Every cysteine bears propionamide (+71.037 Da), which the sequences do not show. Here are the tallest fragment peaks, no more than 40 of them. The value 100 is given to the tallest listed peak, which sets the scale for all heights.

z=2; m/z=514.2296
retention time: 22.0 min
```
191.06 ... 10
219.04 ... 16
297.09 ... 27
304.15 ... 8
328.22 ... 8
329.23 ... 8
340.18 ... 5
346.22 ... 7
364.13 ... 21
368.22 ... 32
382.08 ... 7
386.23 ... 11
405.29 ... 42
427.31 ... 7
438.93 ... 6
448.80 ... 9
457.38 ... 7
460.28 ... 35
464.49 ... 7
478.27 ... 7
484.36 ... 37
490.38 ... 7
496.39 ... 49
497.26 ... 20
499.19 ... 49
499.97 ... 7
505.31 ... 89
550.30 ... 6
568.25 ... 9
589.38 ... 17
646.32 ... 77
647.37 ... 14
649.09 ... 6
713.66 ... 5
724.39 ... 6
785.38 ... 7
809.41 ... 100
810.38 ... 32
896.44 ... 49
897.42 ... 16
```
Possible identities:
1. MSYGEGVER (almost certain)
Monoisotopic mass: 1026.4440 Da
Share of listed intensity explained: 65%
Bonds covered: 6 of 8
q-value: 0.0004
Order not shown by the fragments: G6-V7, E8-R9
Fragment matches:
```
191.06 ... 10 [a2]
219.04 ... 16 [b2]
297.09 ... 27 [none]
304.15 ... 8 [y2]
328.22 ... 8 [none]
329.23 ... 8 [none]
340.18 ... 5 [none]
346.22 ... 7 [none]
364.13 ... 21 [b3-18]
368.22 ... 32 [none]
382.08 ... 7 [b3]
386.23 ... 11 [y3-17]
405.29 ... 42 [y7^2]
427.31 ... 7 [none]
438.93 ... 6 [none]
448.80 ... 9 [y8^2]
457.38 ... 7 [none]
460.28 ... 35 [y4]
464.49 ... 7 [none]
478.27 ... 7 [none]
484.36 ... 37 [none]
490.38 ... 7 [none]
496.39 ... 49 [none]
497.26 ... 20 [none]
499.19 ... 49 [none]
499.97 ... 7 [none]
505.31 ... 89 [precursor-18^2]
550.30 ... 6 [b5-18]
568.25 ... 9 [b5]
589.38 ... 17 [y5]
646.32 ... 77 [y6]
647.37 ... 14 [y6 iso1]
649.09 ... 6 [none]
713.66 ... 5 [none]
724.39 ... 6 [b7]
785.38 ... 7 [none]
809.41 ... 100 [y7]
810.38 ... 32 [y7 iso1]
896.44 ... 49 [y8]
897.42 ... 16 [y8 iso1]
```

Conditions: Sample conditions: run type: fraction series; organism: Methanosaeta and Candidatus Velamenicoccus archaeovorus (enrichment culture); material: cells; medium: methanogenic medium with limonene as carbon source; fraction: gel slice 10. The peptides result from digestion with trypsin. The mass spectrometer used was LTQ Orbitrap Velos, with CID as the fragmentation method. Fragments were measured at unit resolution, so match them within 0.5 m/z.